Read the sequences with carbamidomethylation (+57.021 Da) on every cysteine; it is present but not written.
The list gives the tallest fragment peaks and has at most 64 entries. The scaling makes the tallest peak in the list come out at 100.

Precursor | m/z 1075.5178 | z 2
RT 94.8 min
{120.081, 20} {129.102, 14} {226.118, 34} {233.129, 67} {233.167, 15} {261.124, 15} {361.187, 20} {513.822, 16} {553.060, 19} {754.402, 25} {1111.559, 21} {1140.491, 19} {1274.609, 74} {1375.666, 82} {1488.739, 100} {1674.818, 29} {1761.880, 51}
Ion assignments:
ion	m/z
y12	1488.739
y11	1375.666
y10	1274.609
internal PY-CO	233.129
y14	1761.880
b3	226.118
y13	1674.818
y6	754.402
y9	1111.559
internal PY	261.124
y1-H2O	129.102
Likeliest peptide: AGPYSWLTYEEVYETTIK
Chance of being right: 90%
Chemical formula: C101H144N20O32
Precursor error: -2.1 ppm
Bond coverage: 8 of 17
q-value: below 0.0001
Precursor neutral mass: 2149.021 Da
Order not fixed by the main ion series: A1-P3, E10-V12, Y13-K18

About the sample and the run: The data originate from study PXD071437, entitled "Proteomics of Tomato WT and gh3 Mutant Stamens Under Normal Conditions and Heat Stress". Organism(s): Solanum lycopersicum. Sample details: strain: Micro-Tom; material: stamens from 10 mm floral buds. The protein sample was treated with trypsin for digestion. The instrument was Q Exactive.